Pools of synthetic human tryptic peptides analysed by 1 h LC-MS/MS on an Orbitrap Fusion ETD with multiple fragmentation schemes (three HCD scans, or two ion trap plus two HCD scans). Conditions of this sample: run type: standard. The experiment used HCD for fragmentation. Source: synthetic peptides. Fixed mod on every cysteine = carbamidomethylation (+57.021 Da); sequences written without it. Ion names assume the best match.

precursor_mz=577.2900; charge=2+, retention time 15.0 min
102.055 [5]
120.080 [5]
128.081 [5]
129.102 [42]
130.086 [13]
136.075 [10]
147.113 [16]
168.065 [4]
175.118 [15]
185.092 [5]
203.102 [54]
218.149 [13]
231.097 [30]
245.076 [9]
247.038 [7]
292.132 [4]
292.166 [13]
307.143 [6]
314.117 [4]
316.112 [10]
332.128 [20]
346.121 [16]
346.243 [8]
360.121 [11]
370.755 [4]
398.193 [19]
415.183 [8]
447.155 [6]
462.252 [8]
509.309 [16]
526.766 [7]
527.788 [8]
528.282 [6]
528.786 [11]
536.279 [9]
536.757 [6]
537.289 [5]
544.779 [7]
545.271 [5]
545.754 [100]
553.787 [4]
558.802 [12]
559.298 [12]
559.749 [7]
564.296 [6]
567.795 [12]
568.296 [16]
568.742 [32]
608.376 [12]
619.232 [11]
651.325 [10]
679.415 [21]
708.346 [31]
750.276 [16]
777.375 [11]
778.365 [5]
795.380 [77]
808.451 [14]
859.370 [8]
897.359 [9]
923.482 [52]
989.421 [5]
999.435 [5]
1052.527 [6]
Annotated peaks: y(1)+ at 147.113, y(2)+ at 218.149, y(3)+ at 346.243, y(4)+ at 509.309, y(5)+ at 608.376, y(6)+ at 679.415, y(7)+ at 808.451, y(8)+ at 923.482, y(8)++ at 462.252, y(9)+ at 1052.527, y(9)++ at 526.766, b(2)+ at 231.097, b(3)+ at 346.121, y(1)-H2O+ at 129.102, y(1)-NH3+ at 130.086, a(2)+ at 203.102, int. DEA at 316.112, int. DEAV at 415.183, imm. E at 102.055, imm. Y at 136.075
Plausible peptides:
* TEDEAVYKAK (confident, 99%)
Mods: none | Precursor mass error: -0.7 ppm | Intensity explained: 38% | Cleavages seen: 9 of 9 | Precursor neutral mass: 1152.565 Da